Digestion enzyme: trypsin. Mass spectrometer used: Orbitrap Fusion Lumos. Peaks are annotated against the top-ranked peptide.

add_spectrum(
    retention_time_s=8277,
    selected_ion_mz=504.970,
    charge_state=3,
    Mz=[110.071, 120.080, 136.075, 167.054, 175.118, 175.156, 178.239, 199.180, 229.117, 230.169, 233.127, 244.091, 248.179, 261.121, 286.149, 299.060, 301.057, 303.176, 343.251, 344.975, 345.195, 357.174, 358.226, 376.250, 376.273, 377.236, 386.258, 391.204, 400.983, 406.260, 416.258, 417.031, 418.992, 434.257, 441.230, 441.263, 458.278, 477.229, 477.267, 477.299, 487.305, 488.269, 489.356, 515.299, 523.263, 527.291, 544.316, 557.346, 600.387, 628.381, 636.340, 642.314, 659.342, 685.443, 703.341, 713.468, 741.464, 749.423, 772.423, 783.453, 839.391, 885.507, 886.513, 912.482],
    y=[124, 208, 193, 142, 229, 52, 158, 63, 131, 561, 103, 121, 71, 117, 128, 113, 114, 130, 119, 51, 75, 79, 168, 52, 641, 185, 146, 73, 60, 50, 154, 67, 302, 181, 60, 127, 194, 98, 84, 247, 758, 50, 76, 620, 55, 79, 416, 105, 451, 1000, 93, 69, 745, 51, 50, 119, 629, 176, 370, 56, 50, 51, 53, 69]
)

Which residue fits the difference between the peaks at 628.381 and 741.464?
Measured gap 113.083 versus residue mass 113.084: a match to leucine or isoleucine (L/I).

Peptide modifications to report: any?
Yes. To be listed: a TMT 6/10/11-plex tag on the N-terminus.

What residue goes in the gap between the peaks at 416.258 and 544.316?
For a gap of 128.058, the match is glutamine (Q), with residue mass 128.059.

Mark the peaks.
175.118 = y1; 303.176 = y2; 416.258 = y3; 544.316 = y4; 659.342 = y5; 772.423 = y6; 885.507 = y7; 343.251 = b1; 458.278 = b2; 515.299 = b3; 628.381 = b4; 741.464 = b5; 286.149 = y2-NH3; 527.291 = y4-NH3; 642.314 = y5-NH3; 434.257 = y7-H2O^2; 487.305 = a3; 600.387 = a4; 713.468 = a5; 229.117 = internal ID; 244.091 = internal DQ; 357.174 = internal IDQ; 230.169 = intact tag; 886.513 = y7 13C

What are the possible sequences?
[TMT6plex]-IDGLLIDQIQR
Estimated probability: 99%
Other contenders: none in contention

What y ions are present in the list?
y1, y2, y3, y4, y5, y6 and y7.

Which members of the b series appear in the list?
b1, b2, b3, b4 and b5.